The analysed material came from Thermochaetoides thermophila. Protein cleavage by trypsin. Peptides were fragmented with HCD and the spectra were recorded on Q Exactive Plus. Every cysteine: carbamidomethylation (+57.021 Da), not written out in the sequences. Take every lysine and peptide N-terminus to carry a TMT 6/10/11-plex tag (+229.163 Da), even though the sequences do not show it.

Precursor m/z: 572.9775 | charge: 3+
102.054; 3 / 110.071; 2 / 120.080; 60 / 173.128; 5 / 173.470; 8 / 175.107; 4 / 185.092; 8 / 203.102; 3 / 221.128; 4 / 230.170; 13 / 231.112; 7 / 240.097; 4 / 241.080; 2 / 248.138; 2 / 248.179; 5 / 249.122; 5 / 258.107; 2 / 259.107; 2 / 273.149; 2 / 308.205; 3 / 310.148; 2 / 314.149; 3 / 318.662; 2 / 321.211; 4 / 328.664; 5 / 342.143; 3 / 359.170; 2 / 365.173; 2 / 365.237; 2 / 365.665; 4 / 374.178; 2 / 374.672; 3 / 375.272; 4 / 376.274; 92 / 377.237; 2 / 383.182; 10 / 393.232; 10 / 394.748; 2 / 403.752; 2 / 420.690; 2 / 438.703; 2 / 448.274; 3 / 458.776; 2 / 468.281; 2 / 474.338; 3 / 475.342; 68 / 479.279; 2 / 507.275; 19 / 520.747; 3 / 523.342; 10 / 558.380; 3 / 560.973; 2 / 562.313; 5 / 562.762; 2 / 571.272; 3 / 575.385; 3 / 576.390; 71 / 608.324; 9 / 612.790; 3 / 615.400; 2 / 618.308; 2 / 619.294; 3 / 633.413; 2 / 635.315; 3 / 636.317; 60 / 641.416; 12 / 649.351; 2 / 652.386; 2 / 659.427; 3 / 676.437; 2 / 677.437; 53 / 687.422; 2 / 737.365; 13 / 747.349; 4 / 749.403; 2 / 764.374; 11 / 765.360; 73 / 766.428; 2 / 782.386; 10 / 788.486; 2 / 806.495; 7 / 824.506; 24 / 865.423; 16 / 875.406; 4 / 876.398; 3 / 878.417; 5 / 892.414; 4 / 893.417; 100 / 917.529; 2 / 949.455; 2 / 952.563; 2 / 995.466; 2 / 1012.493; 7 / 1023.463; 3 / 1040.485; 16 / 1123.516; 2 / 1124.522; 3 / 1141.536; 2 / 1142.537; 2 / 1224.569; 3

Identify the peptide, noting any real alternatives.
YNEEQFTTVK (99%)

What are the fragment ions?
immonium E at 102.054; immonium F at 120.080; internal TT-CO at 175.107; internal TT-H2O at 185.092; internal TT at 203.102; internal FT-CO at 221.128; whole tag at 230.170; internal FT-H2O at 231.112; internal EQ-H2O at 240.097; internal FT at 249.122; internal EQ at 258.107; a1 at 365.237; y1 at 376.274; b1 at 393.232; y5-H2O 2+ at 403.752; y2 at 475.342; a2 at 479.279; b2 at 507.275; y3-H2O at 558.380; y3 at 576.390; a3 at 608.324; b3-H2O at 618.308; b3-NH3 at 619.294; b3 at 636.317; y4-H2O at 659.427; y4 at 677.437; a4 at 737.365; b4-H2O at 747.349; b4 at 765.360; y5-H2O at 806.495; y5 at 824.506; a5 at 865.423; b5-H2O at 875.406; b5-NH3 at 876.398; b5 at 893.417; y6 at 952.563; a6 at 1012.493; b6-NH3 at 1023.463; b6 at 1040.485; b7-H2O at 1123.516; b7-H2O isotope at 1124.522; b7 at 1141.536; b7 isotope at 1142.537; b8-H2O at 1224.569
Looks chimeric with: FANSDNANEFK (3+), giving b2 at 448.274; y2 at 523.342; b3 at 562.313; b4 at 649.351; y3 at 652.386; b5 at 764.374; y4 at 766.428; b6 at 878.417; b7 at 949.455